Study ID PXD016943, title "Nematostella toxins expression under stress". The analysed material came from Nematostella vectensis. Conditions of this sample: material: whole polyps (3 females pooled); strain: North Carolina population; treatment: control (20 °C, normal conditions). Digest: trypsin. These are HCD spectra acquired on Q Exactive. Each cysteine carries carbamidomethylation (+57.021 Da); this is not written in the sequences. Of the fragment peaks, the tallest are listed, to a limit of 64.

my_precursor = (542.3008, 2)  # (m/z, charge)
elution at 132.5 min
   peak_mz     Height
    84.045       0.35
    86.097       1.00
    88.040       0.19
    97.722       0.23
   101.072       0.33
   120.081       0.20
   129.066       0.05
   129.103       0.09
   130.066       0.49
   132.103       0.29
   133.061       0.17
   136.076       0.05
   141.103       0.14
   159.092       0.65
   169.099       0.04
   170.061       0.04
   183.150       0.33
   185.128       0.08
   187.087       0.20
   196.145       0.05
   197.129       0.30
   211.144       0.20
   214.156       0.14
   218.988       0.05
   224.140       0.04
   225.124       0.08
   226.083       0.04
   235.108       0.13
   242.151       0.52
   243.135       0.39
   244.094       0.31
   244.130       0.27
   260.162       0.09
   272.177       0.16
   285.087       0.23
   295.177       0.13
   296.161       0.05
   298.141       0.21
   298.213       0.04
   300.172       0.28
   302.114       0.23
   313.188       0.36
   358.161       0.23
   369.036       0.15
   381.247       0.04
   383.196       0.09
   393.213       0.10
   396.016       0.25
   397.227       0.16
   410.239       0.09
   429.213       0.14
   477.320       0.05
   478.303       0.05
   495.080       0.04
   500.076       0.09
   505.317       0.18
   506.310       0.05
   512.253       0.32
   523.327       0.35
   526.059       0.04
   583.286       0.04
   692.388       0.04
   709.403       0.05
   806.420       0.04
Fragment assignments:
- 132.103: y1
- 260.162: y2
- 242.151: b2
- 313.188: b3
- 410.239: b4
- 523.327: b5
- 709.403: b6
- 243.135: y2-17
- 358.161: y3-17
- 224.140: b2-18
- 225.124: b2-17
- 295.177: b3-18
- 296.161: b3-17
- 393.213: b4-17
- 505.317: b5-18
- 806.420: b7-18
- 101.072: a1
- 214.156: a2
- 141.103: internal AP-28
- 169.099: internal AP
- 183.150: internal PI-28
- 185.128: internal LA
- 211.144: internal PI
- 244.094: internal DQ
- 272.177: internal IW-28
- 300.172: internal IW
- 302.114: internal WD
- 397.227: internal PIW
- 512.253: internal PIWD
- 84.045: Q-17 immonium
- 86.097: L/I immonium
- 88.040: D immonium
- 159.092: W immonium
Match: QLAPIWDQL
Estimated confidence: 99%
PTMs: none; Backbone bonds with an ion: 7 of 8; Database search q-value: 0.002; Neutral mass: 1082.587 Da; Stretches of unproven order: Q1-L2